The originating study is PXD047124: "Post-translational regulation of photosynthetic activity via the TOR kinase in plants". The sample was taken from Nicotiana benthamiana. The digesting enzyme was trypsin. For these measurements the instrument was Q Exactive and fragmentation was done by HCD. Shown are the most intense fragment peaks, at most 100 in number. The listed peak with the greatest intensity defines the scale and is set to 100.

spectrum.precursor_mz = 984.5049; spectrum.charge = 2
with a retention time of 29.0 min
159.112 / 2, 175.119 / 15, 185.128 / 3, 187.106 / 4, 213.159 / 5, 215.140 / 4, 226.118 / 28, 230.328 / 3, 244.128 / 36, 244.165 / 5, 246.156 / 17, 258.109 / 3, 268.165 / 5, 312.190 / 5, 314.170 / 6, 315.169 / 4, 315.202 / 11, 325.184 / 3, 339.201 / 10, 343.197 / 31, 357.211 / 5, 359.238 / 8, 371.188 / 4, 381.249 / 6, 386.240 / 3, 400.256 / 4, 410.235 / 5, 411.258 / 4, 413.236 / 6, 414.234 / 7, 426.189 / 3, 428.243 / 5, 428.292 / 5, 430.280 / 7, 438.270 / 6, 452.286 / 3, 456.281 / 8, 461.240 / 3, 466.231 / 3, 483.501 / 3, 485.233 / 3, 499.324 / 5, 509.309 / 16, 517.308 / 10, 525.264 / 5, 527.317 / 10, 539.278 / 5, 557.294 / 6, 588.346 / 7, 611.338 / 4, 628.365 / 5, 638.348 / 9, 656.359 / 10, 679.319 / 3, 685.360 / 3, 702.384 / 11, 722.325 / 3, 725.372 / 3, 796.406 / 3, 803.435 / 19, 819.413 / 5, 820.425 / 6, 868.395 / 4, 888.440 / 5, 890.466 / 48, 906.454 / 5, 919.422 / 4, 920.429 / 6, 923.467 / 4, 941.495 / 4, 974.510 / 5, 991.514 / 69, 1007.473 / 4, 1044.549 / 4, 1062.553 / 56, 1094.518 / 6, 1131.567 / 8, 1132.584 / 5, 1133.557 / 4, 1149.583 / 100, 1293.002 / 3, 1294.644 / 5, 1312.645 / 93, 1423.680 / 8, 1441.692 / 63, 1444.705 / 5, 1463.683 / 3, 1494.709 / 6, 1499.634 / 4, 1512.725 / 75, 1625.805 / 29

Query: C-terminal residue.
Arginine [R].

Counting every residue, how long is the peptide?
Length: 20 residues.

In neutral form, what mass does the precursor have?
Taking the proton mass 1.00728 off the m/z and then multiplying by 2 gives 1966.995 Da.

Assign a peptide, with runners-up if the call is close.
1) GSVVLAEYSATSTNASAIAR [very high, 99%]

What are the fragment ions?
y(1) = 175.119, y(2) = 246.156, y(3) = 359.238, y(4) = 430.280, y(5) = 517.308, y(6) = 588.346, y(7) = 702.384, y(8) = 803.435, y(9) = 890.466, y(10) = 991.514, y(11) = 1062.553, y(12) = 1149.583, y(13) = 1312.645, y(14) = 1441.692, y(15) = 1512.725, y(16) = 1625.805, b(3) = 244.128, b(4) = 343.197, b(5) = 456.281, b(6) = 527.317, b(7) = 656.359, b(9) = 906.454, y(7)-NH3 = 685.360, y(11)-H2O = 1044.549, y(12)-H2O = 1131.567, y(13)-H2O = 1294.644, y(14)-H2O = 1423.680, y(15)-H2O = 1494.709, b(3)-H2O = 226.118, b(4)-H2O = 325.184, b(5)-H2O = 438.270, b(6)-H2O = 509.309, b(7)-H2O = 638.348, b(9)-H2O = 888.440, a(4) = 315.202, a(6) = 499.324, a(7) = 628.365, SV-CO internal = 159.112, LA internal = 185.128, SV internal = 187.106, VL internal = 213.159, LAE internal = 314.170, VLAE internal = 413.236

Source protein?
Vesicle-associated membrane protein 711 (LOC104247672, A0A1U7YTB2, Nicotiana sylvestris), residues 11 to 30 (shared; other genes: 2).

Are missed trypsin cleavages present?
There are none.

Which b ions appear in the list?
b3, b4, b5, b6, b7 and b9.

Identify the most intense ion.
The peak at m/z 1149.583 is y(12): the last 12 residues (SATSTNASAIAR), charge 1+.